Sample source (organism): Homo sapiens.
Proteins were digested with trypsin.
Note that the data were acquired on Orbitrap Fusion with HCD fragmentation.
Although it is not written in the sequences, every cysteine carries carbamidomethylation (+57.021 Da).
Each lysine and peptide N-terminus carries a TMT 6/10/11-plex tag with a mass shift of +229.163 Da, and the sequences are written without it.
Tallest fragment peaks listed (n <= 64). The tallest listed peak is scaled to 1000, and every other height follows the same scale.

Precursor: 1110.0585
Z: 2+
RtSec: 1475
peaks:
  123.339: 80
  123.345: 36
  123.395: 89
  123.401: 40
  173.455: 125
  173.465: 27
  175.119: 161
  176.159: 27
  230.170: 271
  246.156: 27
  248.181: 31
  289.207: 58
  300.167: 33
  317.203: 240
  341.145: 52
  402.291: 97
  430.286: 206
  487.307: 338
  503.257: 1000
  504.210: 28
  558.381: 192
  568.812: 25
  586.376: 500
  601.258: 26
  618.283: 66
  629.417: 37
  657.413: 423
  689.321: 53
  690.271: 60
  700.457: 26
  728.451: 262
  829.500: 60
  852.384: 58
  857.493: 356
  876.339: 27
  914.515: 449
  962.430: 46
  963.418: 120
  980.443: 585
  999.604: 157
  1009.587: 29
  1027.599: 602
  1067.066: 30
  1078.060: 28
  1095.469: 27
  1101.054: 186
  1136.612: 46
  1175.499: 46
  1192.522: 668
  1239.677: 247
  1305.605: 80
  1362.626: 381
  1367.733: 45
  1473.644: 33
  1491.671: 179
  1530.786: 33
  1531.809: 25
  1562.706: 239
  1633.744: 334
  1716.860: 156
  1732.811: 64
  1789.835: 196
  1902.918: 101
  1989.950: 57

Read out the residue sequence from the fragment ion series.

A precursor at m/z 1110.0585 with charge 2+ means a neutral mass of 2218.102 Da.

y-ion ladder, read starting at the C-terminus, from H2O plus a proton (19.018):
y1 175.119: +156.101 = R
y2 246.156: +71.037 = A
y? 503.257: +257.101 = a gap, perhaps A + W, or C(+57.02) + P, or E + Q
y? 618.283: +115.026 = D
y? 689.321: +71.038 = A
y? 852.384: +163.063 = Y
y? 980.443: +128.059 = Q
y? 1095.469: +115.026 = D
y? 1192.522: +97.053 = P
y? 1305.605: +113.083 = L/I
y? 1362.626: +57.021 = G
y? 1491.671: +129.045 = E
y? 1562.706: +71.035 = A
y? 1633.744: +71.038 = A
y? 1732.811: +99.067 = V
y? 1789.835: +57.024 = G
The last y ion falls 429.27 short of MH+, which corresponds to a gap, perhaps L/I + S, or T + V, after taking off the terminal +229.16

Reading the b ions from the N-terminus, with a proton (1.007) as the start:
b1 317.203: +316.196 = S with the terminal +229.16
b2 430.286: +113.083 = L/I
b3 487.307: +57.021 = G
b4 586.376: +99.069 = V
b5 657.413: +71.037 = A
b6 728.451: +71.038 = A
b7 857.493: +129.042 = E
b8 914.515: +57.022 = G
b9 1027.599: +113.084 = L/I
b11 1239.677: +212.078 = a gap, perhaps D + P
b12 1367.733: +128.056 = Q
b13 1530.786: +163.053 = Y
b? 1716.860: +186.074 = a gap, perhaps W, or A + D, or E + G
b? 1902.918: +186.058 = a gap, perhaps A + D, or E + G
From the final b ion to the full peptide (MH+, water subtracted): 298.18 = a gap that this step does not resolve

The complement of y 246.156 lies 71.04 from b 1902.918: A

Result: SLGVAAEGLPDQYAD[186.058 Da]AAR, incomplete where a mass is shown. L = Leu or Ile.

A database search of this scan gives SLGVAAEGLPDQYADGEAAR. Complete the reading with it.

186.058 = GE (calculated 186.064)
Total: 2218.107 Da calculated, 2218.102 Da from the precursor.

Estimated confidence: 0.99
Assigned peaks: y1 at 175.119, whole tag at 230.170, y2 at 246.156, a1 at 289.207, y3-NH3 at 300.167, b1 at 317.203, PDQ internal at 341.145, a2 at 402.291, b2 at 430.286, b3 at 487.307, y5 at 503.257, PDQY internal at 504.210, a4 at 558.381, b4 at 586.376, y6-NH3 at 601.258, y6 at 618.283, a5 at 629.417, b5 at 657.413, y7 at 689.321, PDQYAD internal at 690.271, a6 at 700.457, b6 at 728.451, a7 at 829.500, y8 at 852.384, b7 at 857.493, b8 at 914.515, y9-H2O at 962.430, y9-NH3 at 963.418, y9 at 980.443, a9 at 999.604, b9-H2O at 1009.587, b9 at 1027.599, y10 at 1095.469, precursor-H2O(2+) at 1101.054, y11-NH3 at 1175.499, y11 at 1192.522, b11 at 1239.677, y12 at 1305.605, y13 at 1362.626, b12 at 1367.733, y14 at 1491.671, b13 at 1530.786, y15 at 1562.706, y16 at 1633.744, b15 at 1716.860, y17 at 1732.811, y18 at 1789.835, b17 at 1902.918